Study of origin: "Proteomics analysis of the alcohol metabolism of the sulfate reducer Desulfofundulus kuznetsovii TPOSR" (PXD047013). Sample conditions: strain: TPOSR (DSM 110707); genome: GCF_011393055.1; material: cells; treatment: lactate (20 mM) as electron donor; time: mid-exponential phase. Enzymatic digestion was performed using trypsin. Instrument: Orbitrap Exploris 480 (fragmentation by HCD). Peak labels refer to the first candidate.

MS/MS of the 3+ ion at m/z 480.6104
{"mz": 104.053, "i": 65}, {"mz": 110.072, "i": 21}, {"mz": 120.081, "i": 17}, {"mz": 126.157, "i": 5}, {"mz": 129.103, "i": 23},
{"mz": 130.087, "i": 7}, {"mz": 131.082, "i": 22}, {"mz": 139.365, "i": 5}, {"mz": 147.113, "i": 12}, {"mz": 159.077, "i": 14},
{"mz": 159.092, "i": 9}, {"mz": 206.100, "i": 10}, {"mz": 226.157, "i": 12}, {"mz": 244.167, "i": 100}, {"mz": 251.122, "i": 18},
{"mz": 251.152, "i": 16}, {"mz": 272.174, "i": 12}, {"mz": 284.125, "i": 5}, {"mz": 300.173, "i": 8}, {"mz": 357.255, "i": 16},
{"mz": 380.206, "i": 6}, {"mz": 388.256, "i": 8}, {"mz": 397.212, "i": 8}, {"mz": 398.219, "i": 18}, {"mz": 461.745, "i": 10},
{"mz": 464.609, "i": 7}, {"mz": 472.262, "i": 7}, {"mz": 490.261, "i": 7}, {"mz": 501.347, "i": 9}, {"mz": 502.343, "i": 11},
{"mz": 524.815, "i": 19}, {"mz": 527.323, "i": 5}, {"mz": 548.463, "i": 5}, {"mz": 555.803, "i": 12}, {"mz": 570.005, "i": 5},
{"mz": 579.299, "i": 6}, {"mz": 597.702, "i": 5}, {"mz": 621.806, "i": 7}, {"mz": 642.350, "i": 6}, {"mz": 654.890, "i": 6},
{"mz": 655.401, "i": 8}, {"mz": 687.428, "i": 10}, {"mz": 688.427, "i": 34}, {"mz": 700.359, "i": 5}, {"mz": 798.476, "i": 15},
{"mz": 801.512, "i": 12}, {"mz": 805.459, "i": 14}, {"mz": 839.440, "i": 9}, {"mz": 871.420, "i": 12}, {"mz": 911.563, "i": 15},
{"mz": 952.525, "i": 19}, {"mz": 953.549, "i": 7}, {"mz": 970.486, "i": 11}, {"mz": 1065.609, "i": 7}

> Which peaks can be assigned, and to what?
104.05 [imm. M], 110.07 [imm. H], 120.08 [imm. F], 129.10 [y1-18], 130.09 [y1-17], 147.11 [y1], 226.16 [y2-18], 244.17 [y2], 251.12 [a2], 251.15 [internal-LH], 357.26 [y3], 398.22 [internal-FLH], 524.82 [y10(2+)], 642.35 [b5], 654.89 [y12(2+)], 798.48 [y8], 871.42 [b8], 911.56 [y9], 970.49 [b9]

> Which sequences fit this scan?
MFLHLGGDVIIPK, probability 99%

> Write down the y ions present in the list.
y1, y2, y3, y8, y9, y10 and y12.

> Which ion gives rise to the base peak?
The signal at m/z 244.167 corresponds to y2, namely the last 2 residues (PK), charge 1+.

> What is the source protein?
DUF370 domain-containing protein (SAMN02745219_00790, A0A1M6D1N4, Desulfofundulus thermosubterraneus), residues 1 to 13.

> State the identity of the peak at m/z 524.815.
Assignment for m/z 524.815: y10(2+), i.e. the last 10 residues (HLGGDVIIPK), charge 2+.